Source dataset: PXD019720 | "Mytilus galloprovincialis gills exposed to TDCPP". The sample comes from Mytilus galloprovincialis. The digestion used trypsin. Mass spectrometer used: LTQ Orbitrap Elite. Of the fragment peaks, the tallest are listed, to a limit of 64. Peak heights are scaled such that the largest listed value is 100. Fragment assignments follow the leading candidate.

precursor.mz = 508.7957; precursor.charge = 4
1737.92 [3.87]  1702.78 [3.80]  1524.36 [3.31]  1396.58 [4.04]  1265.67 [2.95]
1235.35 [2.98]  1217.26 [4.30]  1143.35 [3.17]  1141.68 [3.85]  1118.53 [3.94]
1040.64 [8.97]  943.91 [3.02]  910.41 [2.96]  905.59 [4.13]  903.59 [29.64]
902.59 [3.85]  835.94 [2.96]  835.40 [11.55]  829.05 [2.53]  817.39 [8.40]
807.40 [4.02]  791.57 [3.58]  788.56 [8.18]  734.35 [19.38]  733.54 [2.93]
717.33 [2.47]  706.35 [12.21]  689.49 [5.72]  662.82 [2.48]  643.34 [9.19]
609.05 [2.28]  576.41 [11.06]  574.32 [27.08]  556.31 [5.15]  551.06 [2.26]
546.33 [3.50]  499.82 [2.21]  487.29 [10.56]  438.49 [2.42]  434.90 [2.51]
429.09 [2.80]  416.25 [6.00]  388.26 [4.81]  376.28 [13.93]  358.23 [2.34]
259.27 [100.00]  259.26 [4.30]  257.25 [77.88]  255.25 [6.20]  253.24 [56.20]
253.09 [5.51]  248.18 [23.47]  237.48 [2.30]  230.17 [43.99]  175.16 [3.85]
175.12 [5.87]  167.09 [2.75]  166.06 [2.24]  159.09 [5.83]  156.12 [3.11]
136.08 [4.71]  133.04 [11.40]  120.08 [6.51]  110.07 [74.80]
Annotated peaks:
376.28: y1 +K(+229.16)
733.54: y2 +K(+229.16)
416.25: b1 +(+229.16)-W
487.29: b2 +A
574.32: b3 +S
734.35: b4 +C(+57.02)
835.40: b5 +T
556.31: b3-H2O
817.39: b5-H2O
388.26: a1
546.33: a3
706.35: a4
807.40: a5
110.07: Imm-H
133.04: Imm-C(cam)
159.09: Imm-W
230.17: tag ion
Best match: (+229.16)-WASC(+57.02)THDVIK(+229.16)K(+229.16), firm
Elemental formula: C83[13C]12H153N20[15N]3O23S
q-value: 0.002
From protein: Uncharacterized protein (MGAL_10B080421, A0A8B6HF91)
Protein positions: 158-168
Species: Mytilus galloprovincialis
Neutral mass: 2031.154 Da
Order not shown by the fragments: H6-I9